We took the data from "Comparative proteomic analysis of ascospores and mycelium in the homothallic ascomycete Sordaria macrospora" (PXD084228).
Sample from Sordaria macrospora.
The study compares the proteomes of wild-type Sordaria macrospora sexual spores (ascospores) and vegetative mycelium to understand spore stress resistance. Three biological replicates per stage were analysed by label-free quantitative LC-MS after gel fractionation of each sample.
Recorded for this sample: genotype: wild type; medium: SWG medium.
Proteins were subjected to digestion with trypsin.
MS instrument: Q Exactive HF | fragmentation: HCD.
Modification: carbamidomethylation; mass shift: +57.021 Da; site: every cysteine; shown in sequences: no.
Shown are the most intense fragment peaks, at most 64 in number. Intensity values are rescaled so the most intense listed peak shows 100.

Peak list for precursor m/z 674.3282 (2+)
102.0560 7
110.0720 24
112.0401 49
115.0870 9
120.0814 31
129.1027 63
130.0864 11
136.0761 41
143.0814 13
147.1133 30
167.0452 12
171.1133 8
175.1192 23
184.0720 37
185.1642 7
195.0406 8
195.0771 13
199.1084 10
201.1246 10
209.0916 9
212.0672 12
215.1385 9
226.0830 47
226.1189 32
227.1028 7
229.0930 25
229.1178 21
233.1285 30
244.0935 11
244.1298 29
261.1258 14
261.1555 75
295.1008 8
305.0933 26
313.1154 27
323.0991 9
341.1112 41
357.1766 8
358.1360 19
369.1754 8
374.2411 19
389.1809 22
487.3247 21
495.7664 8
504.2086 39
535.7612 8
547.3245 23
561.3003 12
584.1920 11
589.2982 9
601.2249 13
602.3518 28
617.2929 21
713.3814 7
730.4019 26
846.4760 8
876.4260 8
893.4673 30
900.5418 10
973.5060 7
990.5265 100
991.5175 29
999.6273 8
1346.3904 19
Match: (+42.01)-SNNPYQDLLNK - 0.90
Molecular formula: C58H90N16O21
Monoisotopic mass: 1346.6466 Da
Explained intensity: 61%
Bonds covered: 9 of 10
Protein: Prohibitin (SMACR_04588, A0A8S9A2J0)
Residues: 2-12
Observed mass: 1346.642 Da
Residues whose order the peaks leave open: S1-N2
Marked peaks: 147.1133 is y1, 261.1555 is y2, 374.2411 is y3, 487.3247 is y4, 602.3518 is y5, 730.4019 is y6, 893.4673 is y7, 990.5265 is y8, 495.7664 is y8^2, 244.0935 is b2, 358.1360 is b3, 129.1027 is y1-H2O, 130.0864 is y1-NH3, 244.1298 is y2-NH3, 713.3814 is y6-NH3, 973.5060 is y8-NH3, 226.0830 is b2-H2O, 341.1112 is b3-NH3, 601.2249 is b5-NH3, 102.0560 is a1, 201.1246 is int. DL-CO, 229.0930 is int. NN, 229.1178 is int. DL, 233.1285 is int. PY-CO, 261.1258 is int. PY, 357.1766 is int. QDL, 389.1809 is int. PYQ, 504.2086 is int. PYQD, 617.2929 is int. PYQDL, 136.0761 is Imm-Y